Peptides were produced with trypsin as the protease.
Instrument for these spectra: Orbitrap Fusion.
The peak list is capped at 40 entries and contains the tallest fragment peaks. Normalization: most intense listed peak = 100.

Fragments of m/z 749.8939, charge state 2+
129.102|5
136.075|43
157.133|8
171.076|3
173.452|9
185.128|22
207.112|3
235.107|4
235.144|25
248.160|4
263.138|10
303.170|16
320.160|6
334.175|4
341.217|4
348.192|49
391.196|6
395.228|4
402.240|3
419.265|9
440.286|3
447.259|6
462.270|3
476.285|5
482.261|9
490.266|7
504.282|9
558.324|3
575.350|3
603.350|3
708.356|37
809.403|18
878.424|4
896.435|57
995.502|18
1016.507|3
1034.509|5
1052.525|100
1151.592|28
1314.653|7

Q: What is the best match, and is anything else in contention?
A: IAYVGVSTPESFTK
Estimated probability: 99%

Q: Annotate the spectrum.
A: 1052.525 = y10; 896.435 = y8; 348.192 = b3; 136.075 = Y immonium; 708.356 = y6; 1151.592 = y11; 235.144 = YV-CO internal; 185.128 = b2; 995.502 = y9; 809.403 = y7; 263.138 = YV internal; 482.261 = y4; 419.265 = a4; 504.282 = b5; 157.133 = a2; 1314.653 = y12; 391.196 = AYVG internal; 320.160 = YVG internal; 447.259 = b4; 476.285 = a5; 129.102 = y1-H2O; 1034.509 = y10-H2O; 235.107 = AY internal; 248.160 = y2; 395.228 = y3; 334.175 = AYV internal; 878.424 = y8-H2O; 603.350 = b6; 575.350 = a6; 207.112 = AY-CO internal